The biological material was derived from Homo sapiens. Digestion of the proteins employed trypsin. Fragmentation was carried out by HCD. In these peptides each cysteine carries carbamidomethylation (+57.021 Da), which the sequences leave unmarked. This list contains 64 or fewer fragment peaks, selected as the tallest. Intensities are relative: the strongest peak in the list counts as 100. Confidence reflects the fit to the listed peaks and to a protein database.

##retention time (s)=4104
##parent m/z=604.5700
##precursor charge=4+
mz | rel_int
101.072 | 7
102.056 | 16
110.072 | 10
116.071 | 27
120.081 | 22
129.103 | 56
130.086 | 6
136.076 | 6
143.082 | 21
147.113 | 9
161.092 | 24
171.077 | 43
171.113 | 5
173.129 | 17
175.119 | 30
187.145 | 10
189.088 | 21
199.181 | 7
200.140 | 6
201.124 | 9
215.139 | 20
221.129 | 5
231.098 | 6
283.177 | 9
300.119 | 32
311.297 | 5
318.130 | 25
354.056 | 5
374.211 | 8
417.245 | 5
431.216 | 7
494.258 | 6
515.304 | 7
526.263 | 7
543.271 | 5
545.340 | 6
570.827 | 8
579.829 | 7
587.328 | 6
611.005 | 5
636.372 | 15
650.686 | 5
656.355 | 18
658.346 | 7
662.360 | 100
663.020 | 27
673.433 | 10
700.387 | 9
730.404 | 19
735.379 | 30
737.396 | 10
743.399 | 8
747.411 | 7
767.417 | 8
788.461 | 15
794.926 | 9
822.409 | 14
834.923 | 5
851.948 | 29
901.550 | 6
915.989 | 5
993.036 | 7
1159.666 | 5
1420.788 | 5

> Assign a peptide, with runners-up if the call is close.
STELPGKNESTIEQIDKKLER
ID confidence: 0.90

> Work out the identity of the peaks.
| m/z | ion |
|---|---|
| 662.360 | y17+++ |
| 171.077 | b2-H2O |
| 300.119 | b3-H2O |
| 175.119 | y1 |
| 851.948 | y14++ |
| 318.130 | b3 |
| 161.092 | a2 |
| 189.088 | b2 |
| 215.139 | internal TI |
| 730.404 | y12++ |
| 102.056 | imm(E) |
| 788.461 | y6 |
| 636.372 | y10++ |
| 187.145 | internal TI-CO |
| 673.433 | y5 |
| 794.926 | y13++ |
| 283.177 | internal PGK |
| 570.827 | y9-H2O++ |
| 515.304 | y8++ |
| 526.263 | internal PGKNE |
| 993.036 | y17++ |
| 101.072 | imm(Q) |
| 431.216 | b4 |
| 579.829 | y9++ |
| 545.340 | y4 |
| 231.098 | internal TE |
| 901.550 | y7 |
| 417.245 | y3 |
| 611.005 | y15+++ |
| 915.989 | y15++ |

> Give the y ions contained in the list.
y1, y3, y4, y5, y6, y7, y8, y9, y10, y12, y13, y14, y15 and y17.